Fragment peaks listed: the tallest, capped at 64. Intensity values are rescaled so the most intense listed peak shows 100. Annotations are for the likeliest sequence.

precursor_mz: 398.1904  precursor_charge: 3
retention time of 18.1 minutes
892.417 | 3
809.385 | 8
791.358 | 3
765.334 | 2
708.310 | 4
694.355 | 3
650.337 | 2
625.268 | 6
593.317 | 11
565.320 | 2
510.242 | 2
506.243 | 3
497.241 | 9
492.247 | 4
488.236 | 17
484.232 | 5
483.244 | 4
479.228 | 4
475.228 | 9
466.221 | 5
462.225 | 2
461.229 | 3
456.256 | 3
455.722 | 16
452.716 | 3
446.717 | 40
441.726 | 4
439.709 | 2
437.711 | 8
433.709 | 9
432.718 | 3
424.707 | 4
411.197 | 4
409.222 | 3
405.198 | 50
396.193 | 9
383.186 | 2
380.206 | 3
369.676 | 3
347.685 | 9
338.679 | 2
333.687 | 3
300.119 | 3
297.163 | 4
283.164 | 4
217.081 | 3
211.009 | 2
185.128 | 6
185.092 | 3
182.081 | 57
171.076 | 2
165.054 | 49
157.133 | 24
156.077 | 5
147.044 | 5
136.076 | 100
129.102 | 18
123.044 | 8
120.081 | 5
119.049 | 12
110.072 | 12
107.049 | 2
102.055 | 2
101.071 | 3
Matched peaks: 182.081 y(1) +Y, 185.128 b(2) +AL, 456.256 b(4) +DR, 593.317 b(5) +H, 297.163 b(5)++, 347.685 b(6)++ +T, 809.385 b(7) +D, 405.198 b(7)++, 455.722 b(8)++ +T, 506.243 b(9)++ +T, 338.679 b(6)-H2O++, 396.193 b(7)-H2O++, 446.717 b(8)-H2O++, 497.241 b(9)-H2O++, 157.133 a(2), 565.320 a(5), 217.081 internal TD, 510.242 internal DRHT, 110.072 imm H, 136.076 imm Y
First choice: ALDRHTDTTY - almost certain, 99%
Monoisotopic mass: 1191.5520 Da
Intensity explained: 60%
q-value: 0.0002
Protein: Trimethyllysine dioxygenase, mitochondrial (TMLHE, Q9NVH6)
Location: 238-247
Stretches of unproven order: A1-L2, D3-R4

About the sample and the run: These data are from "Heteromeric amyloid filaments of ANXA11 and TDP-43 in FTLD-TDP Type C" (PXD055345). Organism(s): Homo sapiens. Recorded for this sample: material: prefrontal cortex, sarkosyl-insoluble filament extract; clinical group: FTLD-TDP type C; extract: sarkosyl-insoluble, chymotrypsin digest; fraction: 1. Proteolytic enzyme: chymotrypsin. The peptide ions were fragmented by HCD; the mass spectrometer was Q Exactive Plus.